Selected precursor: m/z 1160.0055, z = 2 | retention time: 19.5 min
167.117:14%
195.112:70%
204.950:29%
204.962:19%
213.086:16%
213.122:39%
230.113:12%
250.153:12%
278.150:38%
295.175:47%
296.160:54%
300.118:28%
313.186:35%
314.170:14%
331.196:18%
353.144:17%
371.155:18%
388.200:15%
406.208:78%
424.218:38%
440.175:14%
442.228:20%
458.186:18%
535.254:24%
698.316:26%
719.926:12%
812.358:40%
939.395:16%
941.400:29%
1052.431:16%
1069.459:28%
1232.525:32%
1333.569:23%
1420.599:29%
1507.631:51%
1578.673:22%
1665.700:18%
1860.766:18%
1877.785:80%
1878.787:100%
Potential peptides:
- [Acetyl]-LGTQPDSASSTYQENYEQMK [high, 85%]
Theoretical neutral mass: 2318.0009 Da | Error: -1.9 ppm | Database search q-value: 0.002 | Source protein: Methylcrotonoyl-CoA carboxylase beta chain, mitochondrial (Mccc2, Q3ULD5) | Protein positions: 31-50 | Observed mass: 2317.996 Da | Residues whose order the peaks leave open: L1-G2, P5-D6, A8-S9, M19-K20
Peak assignments:
y16 iso1	1878.79
y16	1877.79
y3	406.21
b2-H2O	195.11
b3-H2O	296.16
y6	812.36
b2	213.12
b4-H2O	424.22
y2	278.15
y9	1232.53
y7	941.40
y11	1420.60
y8	1069.46
internal-PDS	300.12
y5	698.32
y4	535.25
y10	1333.57
y13	1578.67
b4	442.23
y14	1665.70
y16-NH3	1860.77
internal-PDSA	371.16
internal-PDSAS	458.19
internal-PD	213.09
y16^2	939.40
y8-NH3	1052.43
y3-H2O	388.20
b3	314.17
internal-TQ	230.11

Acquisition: Organism: Mus musculus. Experimental condition: genotype: wild type; treatment: anti-MCCA antibody pull-down. The peptides come from proteins digested with trypsin. Instrument and fragmentation method: Q Exactive, HCD.